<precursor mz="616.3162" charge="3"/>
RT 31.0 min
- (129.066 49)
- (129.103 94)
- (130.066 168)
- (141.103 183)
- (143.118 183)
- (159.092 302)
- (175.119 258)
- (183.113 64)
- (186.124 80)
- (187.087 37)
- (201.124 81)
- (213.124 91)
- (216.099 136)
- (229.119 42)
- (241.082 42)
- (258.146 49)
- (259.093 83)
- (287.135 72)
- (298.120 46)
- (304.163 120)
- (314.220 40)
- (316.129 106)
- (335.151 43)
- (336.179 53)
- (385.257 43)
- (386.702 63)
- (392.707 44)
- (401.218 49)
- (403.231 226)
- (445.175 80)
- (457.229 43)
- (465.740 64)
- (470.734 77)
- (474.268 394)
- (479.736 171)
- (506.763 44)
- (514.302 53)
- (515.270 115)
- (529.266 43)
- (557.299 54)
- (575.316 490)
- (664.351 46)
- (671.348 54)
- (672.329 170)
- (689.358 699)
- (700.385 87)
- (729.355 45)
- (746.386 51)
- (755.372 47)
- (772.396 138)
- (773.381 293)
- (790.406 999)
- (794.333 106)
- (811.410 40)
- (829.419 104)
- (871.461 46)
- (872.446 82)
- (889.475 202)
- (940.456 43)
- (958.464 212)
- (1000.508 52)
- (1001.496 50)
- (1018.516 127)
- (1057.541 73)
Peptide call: [+57.0215]-KKAEWEEVTNTAVER - good
Modified residues: carbamidomethylation on the N-terminus; Mass error: +2.5 ppm; Cleavages seen: 14 of 14; Precursor neutral mass: 1845.927 Da; Order not fixed by the main ion series: none
What each peak is:
- (129.066 49) "n/a"
- (129.103 94) "n/a"
- (130.066 168) "n/a"
- (141.103 183) "n/a"
- (143.118 183) "n/a"
- (159.092 302) "immonium W"
- (175.119 258) "y1"
- (183.113 64) "internal VT-H2O"
- (186.124 80) "b1"
- (187.087 37) "n/a"
- (201.124 81) "internal VT"
- (213.124 91) "n/a"
- (216.099 136) "internal TN"
- (229.119 42) "internal EV"
- (241.082 42) "internal EE-H2O"
- (258.146 49) "n/a"
- (259.093 83) "internal EE"
- (287.135 72) "y2-NH3"
- (298.120 46) "internal EW-H2O"
- (304.163 120) "y2"
- (314.220 40) "b2"
- (316.129 106) "internal EW"
- (335.151 43) "n/a"
- (336.179 53) "y6-H2O²⁺"
- (385.257 43) "b3"
- (386.702 63) "y7-H2O²⁺"
- (392.707 44) "n/a"
- (401.218 49) "n/a"
- (403.231 226) "y3"
- (445.175 80) "internal EWE"
- (457.229 43) "n/a"
- (465.740 64) "n/a"
- (470.734 77) "b7-H2O²⁺"
- (474.268 394) "y4"
- (479.736 171) "b7²⁺"
- (506.763 44) "n/a"
- (514.302 53) "b4"
- (515.270 115) "n/a"
- (529.266 43) "b8²⁺"
- (557.299 54) "y5-H2O"
- (575.316 490) "y5"
- (664.351 46) "n/a"
- (671.348 54) "y6-H2O"
- (672.329 170) "y6-NH3"
- (689.358 699) "y6"
- (700.385 87) "b5"
- (729.355 45) "n/a"
- (746.386 51) "n/a"
- (755.372 47) "n/a"
- (772.396 138) "b13²⁺"
- (773.381 293) "y7-NH3"
- (790.406 999) "y7"
- (794.333 106) "n/a"
- (811.410 40) "b6-H2O"
- (829.419 104) "b6"
- (871.461 46) "y8-H2O"
- (872.446 82) "y8-NH3"
- (889.475 202) "y8"
- (940.456 43) "b7-H2O"
- (958.464 212) "b7"
- (1000.508 52) "y9-H2O"
- (1001.496 50) "y9-NH3"
- (1018.516 127) "y9"
- (1057.541 73) "b8"

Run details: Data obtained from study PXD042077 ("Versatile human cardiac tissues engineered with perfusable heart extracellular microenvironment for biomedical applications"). Taxonomy: Sus scrofa domesticus. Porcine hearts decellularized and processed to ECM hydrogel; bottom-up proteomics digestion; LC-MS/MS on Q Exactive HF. Recorded for this sample: material: decellularized heart extracellular matrix hydrogel. Enzyme used for proteolysis: trypsin. The spectra come from Q Exactive HF, and fragmentation was by HCD.